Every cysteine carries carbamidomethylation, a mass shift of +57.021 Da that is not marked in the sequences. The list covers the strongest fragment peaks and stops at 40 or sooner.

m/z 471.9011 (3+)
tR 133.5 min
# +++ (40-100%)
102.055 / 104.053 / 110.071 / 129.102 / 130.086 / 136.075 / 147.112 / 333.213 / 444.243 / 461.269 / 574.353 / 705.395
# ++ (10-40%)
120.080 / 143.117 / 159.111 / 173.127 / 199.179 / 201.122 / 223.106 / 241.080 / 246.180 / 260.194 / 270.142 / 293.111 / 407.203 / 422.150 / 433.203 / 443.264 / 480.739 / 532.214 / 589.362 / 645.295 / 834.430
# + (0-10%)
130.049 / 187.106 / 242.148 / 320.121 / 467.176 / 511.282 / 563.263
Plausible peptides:
- LSSYEEMLQSVK, 0.99
Modified residues: none | Monoisotopic mass: 1412.6857 Da | Precursor mass error: -3.0 ppm | Species: Homo sapiens | Precursor neutral mass: 1412.681 Da | Order taken from the database: L1-S2, S3-E5
Labelled peaks: 574.35: y5, 147.11: y1, 104.05: imm M, 102.06: imm E, 136.08: imm Y, 461.27: y4, 130.09: y1-NH3, 444.24: y4-NH3, 705.40: y6, 129.10: y1-H2O, 333.21: y3, 443.26: y4-H2O, 201.12: b2, 159.11: SV-CO internal, 834.43: y7, 246.18: y2, 173.13: a2, 433.20: b4-H2O, 270.14: b3-H2O, 422.15: YEE internal, 293.11: YE internal, 187.11: SV internal, 242.15: LQ internal, 467.18: SSYE internal

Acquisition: Sampled organism(s): Homo sapiens. Sample details: material: colorectal tissue, microdissected cells (FFPE); clinical group: adenoma. Proteins were cut into peptides with trypsin. Ions fragmented via HCD.